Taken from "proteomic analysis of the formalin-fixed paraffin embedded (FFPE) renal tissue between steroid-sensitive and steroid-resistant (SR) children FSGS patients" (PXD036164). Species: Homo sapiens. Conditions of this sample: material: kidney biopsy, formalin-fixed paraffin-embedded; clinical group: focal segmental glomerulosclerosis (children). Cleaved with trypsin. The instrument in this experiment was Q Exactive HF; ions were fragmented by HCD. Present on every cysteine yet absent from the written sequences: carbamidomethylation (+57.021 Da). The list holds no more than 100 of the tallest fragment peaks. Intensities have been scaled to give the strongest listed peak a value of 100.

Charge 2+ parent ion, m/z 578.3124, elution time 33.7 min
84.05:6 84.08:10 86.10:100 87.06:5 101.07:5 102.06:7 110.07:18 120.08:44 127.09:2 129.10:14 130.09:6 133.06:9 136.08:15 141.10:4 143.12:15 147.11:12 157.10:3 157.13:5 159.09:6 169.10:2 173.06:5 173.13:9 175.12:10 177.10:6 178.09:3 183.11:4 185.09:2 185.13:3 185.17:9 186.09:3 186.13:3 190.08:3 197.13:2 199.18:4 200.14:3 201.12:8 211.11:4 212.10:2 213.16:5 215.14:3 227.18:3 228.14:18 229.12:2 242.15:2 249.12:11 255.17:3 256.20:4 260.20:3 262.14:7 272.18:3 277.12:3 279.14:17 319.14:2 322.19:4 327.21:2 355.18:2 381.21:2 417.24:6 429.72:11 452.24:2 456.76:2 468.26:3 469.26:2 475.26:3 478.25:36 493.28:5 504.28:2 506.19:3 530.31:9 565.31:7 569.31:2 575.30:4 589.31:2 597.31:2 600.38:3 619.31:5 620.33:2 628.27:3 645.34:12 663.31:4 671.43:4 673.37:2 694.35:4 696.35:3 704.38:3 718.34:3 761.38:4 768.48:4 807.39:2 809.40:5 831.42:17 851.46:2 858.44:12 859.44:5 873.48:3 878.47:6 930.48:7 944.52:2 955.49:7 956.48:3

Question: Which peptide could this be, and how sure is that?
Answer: ISPPWALEDK
How sure: 99%

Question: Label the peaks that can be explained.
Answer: 84.05 = imm E-H2O, 84.08 = imm K-NH3, 86.10 = imm L/I, 102.06 = imm E, 129.10 = y1-H2O, 130.09 = y1-NH3, 147.11 = y1, 159.09 = imm W, 173.13 = a2, 183.11 = b2-H2O, 201.12 = b2, 262.14 = y2, 355.18 = int. PWA, 429.72 = y7++, 468.26 = int. PWAL, 478.25 = y8++, 569.31 = p-H2O++, 575.30 = y5, 597.31 = int. PWALE, 761.38 = y6, 858.44 = y7, 955.49 = y8
Likely also present: LNVWDIGGQR, 2+, precursor 579.31. Ions: 175.12 = y1, 228.14 = b2, 327.21 = b3, 530.31 = y5, 645.34 = y6, 831.42 = y7